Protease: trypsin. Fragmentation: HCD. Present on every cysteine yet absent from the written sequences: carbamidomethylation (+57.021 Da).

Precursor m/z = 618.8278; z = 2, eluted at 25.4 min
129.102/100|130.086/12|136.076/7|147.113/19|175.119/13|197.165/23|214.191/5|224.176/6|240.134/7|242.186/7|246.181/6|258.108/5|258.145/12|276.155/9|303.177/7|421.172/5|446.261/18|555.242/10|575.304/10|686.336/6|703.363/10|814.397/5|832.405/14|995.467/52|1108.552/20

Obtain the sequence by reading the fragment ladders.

The neutral mass is 1235.641 Da for the 2+ precursor at m/z 618.8278.

y ladder, starting at 19.018 for water plus a proton, read from the C-terminus:
y1 147.113: +128.095 = K
y2 276.155: +129.042 = E
y4 446.261: +170.106 = a gap consistent with A + V, or G + L/I
y5 575.304: +129.043 = E
y6 703.363: +128.059 = Q
y7 832.405: +129.042 = E
y8 995.467: +163.062 = Y
y9 1108.552: +113.085 = L/I
How far from the last y ion to MH+? 128.10 = K

Sequence with mass gaps: KLYEQE<gap 170.106>EK. Read L as L or I.

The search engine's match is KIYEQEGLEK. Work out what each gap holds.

Gap 170.106 -> GL (170.106)
Total: 1235.640 Da calculated, 1235.641 Da from the precursor.

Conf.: very high
Peak labels: 147.11 = y(1) | 276.16 = y(2) | 446.26 = y(4) | 575.30 = y(5) | 703.36 = y(6) | 832.41 = y(7) | 995.47 = y(8) | 1108.55 = y(9) | 242.19 = b(2) | 129.10 = y(1)-H2O | 130.09 = y(1)-NH3 | 258.15 = y(2)-H2O | 686.34 = y(6)-NH3 | 814.40 = y(7)-H2O | 224.18 = b(2)-H2O | 214.19 = a(2) | 258.11 = internal EQ | 421.17 = internal YEQ | 136.08 = Imm-Y